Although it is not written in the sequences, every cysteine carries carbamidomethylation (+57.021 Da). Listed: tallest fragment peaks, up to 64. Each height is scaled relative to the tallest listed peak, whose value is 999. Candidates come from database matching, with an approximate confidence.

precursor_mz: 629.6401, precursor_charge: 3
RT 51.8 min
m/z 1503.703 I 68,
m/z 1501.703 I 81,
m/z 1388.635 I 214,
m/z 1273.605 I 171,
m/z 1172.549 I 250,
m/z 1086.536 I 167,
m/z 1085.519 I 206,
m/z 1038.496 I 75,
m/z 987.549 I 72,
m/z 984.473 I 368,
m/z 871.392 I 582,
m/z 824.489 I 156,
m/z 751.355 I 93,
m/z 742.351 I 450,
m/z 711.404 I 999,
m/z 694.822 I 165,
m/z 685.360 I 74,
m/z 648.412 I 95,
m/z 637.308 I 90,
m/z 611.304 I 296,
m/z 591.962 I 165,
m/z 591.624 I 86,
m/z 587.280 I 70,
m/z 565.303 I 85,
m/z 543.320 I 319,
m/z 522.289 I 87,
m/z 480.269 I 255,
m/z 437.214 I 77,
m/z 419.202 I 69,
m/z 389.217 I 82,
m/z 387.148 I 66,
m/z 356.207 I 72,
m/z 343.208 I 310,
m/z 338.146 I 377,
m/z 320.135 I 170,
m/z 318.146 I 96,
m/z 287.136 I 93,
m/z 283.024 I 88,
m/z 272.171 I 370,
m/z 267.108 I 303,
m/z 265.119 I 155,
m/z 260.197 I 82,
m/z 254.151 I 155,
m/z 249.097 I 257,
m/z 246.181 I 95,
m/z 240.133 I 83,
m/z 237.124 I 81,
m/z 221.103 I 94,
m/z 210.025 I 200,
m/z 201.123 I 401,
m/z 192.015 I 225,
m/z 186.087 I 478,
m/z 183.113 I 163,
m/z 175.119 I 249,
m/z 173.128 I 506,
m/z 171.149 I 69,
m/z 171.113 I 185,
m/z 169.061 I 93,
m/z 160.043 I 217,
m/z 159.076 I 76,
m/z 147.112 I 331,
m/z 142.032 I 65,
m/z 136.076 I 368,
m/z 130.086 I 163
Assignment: VTGQLDTSTLEMMHAPR [99%]
Calculated mass: 1885.9026 Da
Precursor error: -2.2 ppm
Explained intensity: 47%
Cleavages seen: 14 of 16
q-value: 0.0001
Source protein: Macrophage metalloelastase (MMP12, P39900)
Residues: 75-91
Protein's organism: Homo sapiens
Measured neutral mass: 1885.898 Da
Order taken from the database: V1-T2, G3-Q4
Peaks accounted for: 159.076 TG internal | 173.128 a2 | 175.119 y1 | 183.113 b2-H2O | 186.087 GQ internal | 201.123 b2 | 240.133 b3-H2O | 272.171 y2 | 287.136 TGQ internal | 343.208 y3 | 480.269 y4 | 611.304 y5 | 637.308 y11++ | 694.822 y12++ | 742.351 y6 | 751.355 y13++ | 871.392 y7 | 984.473 y8 | 1085.519 y9 | 1172.549 y10 | 1273.605 y11 | 1388.635 y12 | 1501.703 y13

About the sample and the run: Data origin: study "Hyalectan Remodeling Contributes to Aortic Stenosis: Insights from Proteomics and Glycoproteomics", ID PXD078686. Sample: Homo sapiens. The digest was prepared with trypsin. Spectra were acquired by HCD fragmentation; the instrument was Q Exactive HF.